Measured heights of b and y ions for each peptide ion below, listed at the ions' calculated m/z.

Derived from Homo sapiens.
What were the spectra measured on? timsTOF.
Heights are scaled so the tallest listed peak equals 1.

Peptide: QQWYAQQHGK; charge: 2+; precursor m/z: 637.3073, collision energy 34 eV
257.124	0.87 "b2"
341.193	0.71 "y3"
597.310	0.85 "y5"
668.347	0.77 "y6"
831.411	0.58 "y7"
1017.490	1.00 "y8"
1127.502	0.51 "b9"

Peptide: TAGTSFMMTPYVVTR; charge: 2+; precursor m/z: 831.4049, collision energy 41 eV
276.167	1.00 "y2"
375.235	0.48 "y3"
734.420	0.84 "y6"
827.343	0.85 "b8"
835.467	0.32 "y7"
966.508	0.50 "y8"
1097.548	0.38 "y9"
1244.617	0.21 "y10"

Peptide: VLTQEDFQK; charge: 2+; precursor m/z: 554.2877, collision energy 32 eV
422.240	0.16 "y3"
537.267	0.44 "y4"
666.309	0.92 "y5"
686.336	0.18 "b6"
794.368	0.21 "y6"
895.416	1.00 "y7"
1008.500	0.43 "y8"

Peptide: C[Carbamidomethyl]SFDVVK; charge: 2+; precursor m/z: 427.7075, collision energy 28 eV
246.181	0.64 "y2"
345.250	0.65 "y3"
395.138	0.82 "b3"
460.277	1.00 "y4"
510.165	0.58 "b4"
607.345	0.52 "y5"
694.377	0.55 "y6"
708.302	0.79 "b6"

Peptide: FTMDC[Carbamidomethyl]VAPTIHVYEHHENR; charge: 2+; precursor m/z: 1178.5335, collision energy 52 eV
655.221	1.00 "b5"
821.365	0.66 "y6"
825.327	0.84 "b7"
984.428	0.92 "y7"
1136.511	0.87 "b10"
1220.556	0.82 "y9"

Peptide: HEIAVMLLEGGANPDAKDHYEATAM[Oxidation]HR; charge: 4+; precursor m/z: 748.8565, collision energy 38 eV
397.715	0.29 "b7^2"
451.230	0.36 "b4"
547.289	0.82 "b10^2"
550.298	0.34 "b5"
611.318	0.28 "b12^2"
623.767	0.54 "y10^2"
631.298	0.07 "y5"
681.339	1.00 "b6"
702.335	0.41 "y6"
794.423	0.54 "b7"
829.373	0.61 "y14^2"
831.378	0.45 "y7"
907.507	0.45 "b8"
921.913	0.54 "y16^2"
950.424	0.37 "y17^2"
978.935	0.33 "y18^2"
994.441	0.22 "y8"
1036.550	0.38 "b9"
1043.456	0.41 "y19^2"
1099.998	0.55 "y20^2"
1131.500	0.24 "y9"
1150.593	0.08 "b11"

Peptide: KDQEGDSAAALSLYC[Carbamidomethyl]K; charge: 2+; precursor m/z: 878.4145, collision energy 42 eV
307.143	0.54 "y2"
372.188	0.53 "b3"
470.207	0.47 "y3"
501.230	0.83 "b4"
670.323	1.00 "y5"
783.407	0.82 "y6"
831.348	0.70 "b8"
854.444	0.44 "y7"
902.385	0.08 "b9"
925.481	0.39 "y8"
1083.550	0.47 "y10"
1086.506	0.36 "b11"
1255.599	0.43 "y12"
1512.700	0.58 "y14"